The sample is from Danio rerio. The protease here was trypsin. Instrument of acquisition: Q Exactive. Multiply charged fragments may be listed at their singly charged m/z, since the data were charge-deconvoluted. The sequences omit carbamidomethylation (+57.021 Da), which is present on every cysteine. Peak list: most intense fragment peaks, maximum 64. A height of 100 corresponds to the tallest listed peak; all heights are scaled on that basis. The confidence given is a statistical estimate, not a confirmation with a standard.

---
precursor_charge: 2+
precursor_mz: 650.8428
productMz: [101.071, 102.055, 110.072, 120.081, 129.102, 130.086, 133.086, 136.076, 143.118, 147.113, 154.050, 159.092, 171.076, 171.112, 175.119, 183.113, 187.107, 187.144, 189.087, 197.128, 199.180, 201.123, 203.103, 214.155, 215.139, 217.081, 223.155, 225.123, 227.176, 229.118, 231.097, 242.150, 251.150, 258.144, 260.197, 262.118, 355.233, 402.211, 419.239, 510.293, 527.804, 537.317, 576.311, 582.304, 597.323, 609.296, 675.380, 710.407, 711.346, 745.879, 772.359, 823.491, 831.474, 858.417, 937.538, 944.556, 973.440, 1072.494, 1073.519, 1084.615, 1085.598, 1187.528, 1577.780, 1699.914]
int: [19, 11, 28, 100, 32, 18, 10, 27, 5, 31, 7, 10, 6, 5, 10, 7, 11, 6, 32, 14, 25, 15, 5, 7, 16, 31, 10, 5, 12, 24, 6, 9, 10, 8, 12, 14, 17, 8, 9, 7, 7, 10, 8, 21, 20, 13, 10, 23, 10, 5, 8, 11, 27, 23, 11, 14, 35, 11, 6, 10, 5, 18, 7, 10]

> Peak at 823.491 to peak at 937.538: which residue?
Observed 114.047, residue mass 114.043, matched to asparagine (N).

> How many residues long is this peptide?
It has 11 residues.

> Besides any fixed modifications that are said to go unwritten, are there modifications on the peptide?
None.

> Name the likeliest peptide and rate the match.
1. SEFNLLSSYIK 0.99

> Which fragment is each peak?
102.06 = imm. E | 120.08 = imm. F | 129.10 = y1-H2O+ | 130.09 = y1-NH3+ | 136.08 = imm. Y | 147.11 = y1+ | 189.09 = a2+ | 217.08 = b2+ | 260.20 = y2+ | 510.29 = y4+ | 597.32 = y5+ | 710.41 = y6+ | 823.49 = y7+ | 937.54 = y8+

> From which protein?
Si:dkey-95h12.1 (si:dkey-95h12.1, F1R5H7), residues 361 to 371.